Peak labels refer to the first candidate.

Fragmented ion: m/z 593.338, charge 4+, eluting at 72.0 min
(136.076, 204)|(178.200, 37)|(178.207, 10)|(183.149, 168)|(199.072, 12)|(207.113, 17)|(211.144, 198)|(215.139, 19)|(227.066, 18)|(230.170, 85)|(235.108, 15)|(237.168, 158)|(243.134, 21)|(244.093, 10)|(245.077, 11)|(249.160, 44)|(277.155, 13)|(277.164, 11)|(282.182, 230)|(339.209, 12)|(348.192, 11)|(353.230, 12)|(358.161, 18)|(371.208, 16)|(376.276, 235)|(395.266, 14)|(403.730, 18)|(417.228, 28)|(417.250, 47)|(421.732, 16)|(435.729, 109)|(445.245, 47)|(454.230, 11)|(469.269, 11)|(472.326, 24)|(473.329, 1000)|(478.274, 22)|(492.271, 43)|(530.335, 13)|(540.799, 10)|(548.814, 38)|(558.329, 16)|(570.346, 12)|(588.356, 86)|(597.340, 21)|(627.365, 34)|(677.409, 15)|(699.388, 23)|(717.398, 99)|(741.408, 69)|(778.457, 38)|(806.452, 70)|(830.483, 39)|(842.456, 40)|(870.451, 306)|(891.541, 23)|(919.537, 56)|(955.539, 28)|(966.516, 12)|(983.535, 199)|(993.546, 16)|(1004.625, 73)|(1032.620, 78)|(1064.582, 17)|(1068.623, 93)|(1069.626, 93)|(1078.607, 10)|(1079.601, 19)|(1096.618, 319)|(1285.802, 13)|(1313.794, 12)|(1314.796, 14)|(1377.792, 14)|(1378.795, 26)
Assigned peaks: 473.329 y2; 1096.618 b9; 870.451 b7; 376.276 y1; 282.182 internal PLA; 136.076 Y immonium; 983.535 b8; 211.144 internal PL; 183.149 internal PL-CO; 237.168 y2^2; 435.729 b7^2; 717.398 y4; 1069.626 a9 iso1; 1068.623 a9; 588.356 y3; 230.170 tag ion; 1032.620 b9-CH4SO; 806.452 b7-CH4SO; 741.408 b6; 919.537 b8-CH4SO; 445.245 internal PLAY; 249.160 internal YI-CO; 492.271 b8^2; 842.456 a7; 830.483 y5; 548.814 b9^2; 627.365 b5; 955.539 a8; 417.228 b3; 699.388 y4-H2O; 597.340 b10^2; 243.134 internal EL; 1079.601 b9-NH3; 215.139 internal EL-CO; 227.066 internal ED-H2O; 358.161 internal IED; 1064.582 y7; 207.113 internal AY-CO; 371.208 b6^2; 558.329 internal PLAYI; 993.546 y6; 235.108 internal AY; 677.409 b6-CH4SO; 395.266 internal LPLA; 1377.792 b12; 1314.796 b12-CH4SO iso1; 277.155 internal YI; 1313.794 b12-CH4SO; 966.516 b8-NH3; 570.346 y3-H2O; 353.230 b3-CH4SO; 245.077 internal ED; 454.230 internal PLNE; 348.192 internal LAY; 1078.607 b9-H2O; 244.093 internal NE
Proposed peptide: M[Oxidation]LRPLNELLPLAYIEDPK[TMT6plex]
Conf.: confident
Calculated mass: 2369.3231 Da
Cleavages seen: 14 of 17
Observed mass: 2369.323 Da
Residues the ladder does not order: M1-R3, P4-L5

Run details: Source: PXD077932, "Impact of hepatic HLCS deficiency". Sample species: Mus musculus. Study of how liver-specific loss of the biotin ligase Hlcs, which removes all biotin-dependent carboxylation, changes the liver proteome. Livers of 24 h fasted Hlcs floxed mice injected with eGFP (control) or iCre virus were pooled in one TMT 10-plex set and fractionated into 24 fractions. Conditions of this sample: run type: fraction series; material: liver; genotype: Hlcs floxed; time: 24 h fasted; tmt mix: eGFP-injected control and iCre-injected Hlcs liver knockout; fraction: 6. Digested with trypsin. Acquisition: HCD on Orbitrap Fusion Lumos.